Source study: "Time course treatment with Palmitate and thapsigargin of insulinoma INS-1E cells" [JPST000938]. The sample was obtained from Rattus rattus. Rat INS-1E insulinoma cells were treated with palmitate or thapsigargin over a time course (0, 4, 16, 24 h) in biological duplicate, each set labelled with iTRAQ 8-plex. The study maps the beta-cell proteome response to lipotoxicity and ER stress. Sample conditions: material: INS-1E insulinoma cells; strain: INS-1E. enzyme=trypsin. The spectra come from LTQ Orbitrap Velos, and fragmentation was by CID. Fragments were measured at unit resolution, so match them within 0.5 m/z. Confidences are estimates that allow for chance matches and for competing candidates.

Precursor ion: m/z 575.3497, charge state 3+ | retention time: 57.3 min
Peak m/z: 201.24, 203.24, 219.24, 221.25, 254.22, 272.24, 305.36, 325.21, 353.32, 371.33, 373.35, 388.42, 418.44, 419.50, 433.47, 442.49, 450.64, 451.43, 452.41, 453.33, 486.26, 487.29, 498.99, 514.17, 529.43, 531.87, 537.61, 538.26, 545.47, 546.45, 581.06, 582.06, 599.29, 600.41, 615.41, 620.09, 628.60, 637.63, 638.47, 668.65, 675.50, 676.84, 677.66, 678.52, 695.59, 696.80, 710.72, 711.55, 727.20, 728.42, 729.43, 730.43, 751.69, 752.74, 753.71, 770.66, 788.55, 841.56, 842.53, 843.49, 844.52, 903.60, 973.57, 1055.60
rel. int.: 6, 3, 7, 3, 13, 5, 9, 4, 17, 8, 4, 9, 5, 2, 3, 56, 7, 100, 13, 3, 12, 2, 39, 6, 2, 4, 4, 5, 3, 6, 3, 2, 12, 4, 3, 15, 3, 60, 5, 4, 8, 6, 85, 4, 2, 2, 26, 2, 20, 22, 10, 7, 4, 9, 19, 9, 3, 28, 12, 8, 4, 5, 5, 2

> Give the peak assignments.
451.43 y1, 442.49 y2(2+), 498.99 y3(2+), 620.09 y5(2+), 677.66 y6(2+), 727.20 y7(2+), 770.66 y8(2+), 272.24 b3, 371.33 b4, 486.26 b5, 599.29 b6, 728.42 b7, 841.56 b8, 637.63 b9(2+), 254.22 b3-H2O, 353.32 b4-H2O, 452.41 y1 iso1, 487.29 b5 iso1, 600.41 b6 iso1, 729.43 b7 iso1, 842.53 b8 iso1

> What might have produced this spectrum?
1. [+42.0106]-AASVDLELK[+304.2054]K[+304.2054] | secure, 99%

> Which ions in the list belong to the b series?
b3, b4, b5, b6, b7, b8 and b9.

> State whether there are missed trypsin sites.
1, namely after K9.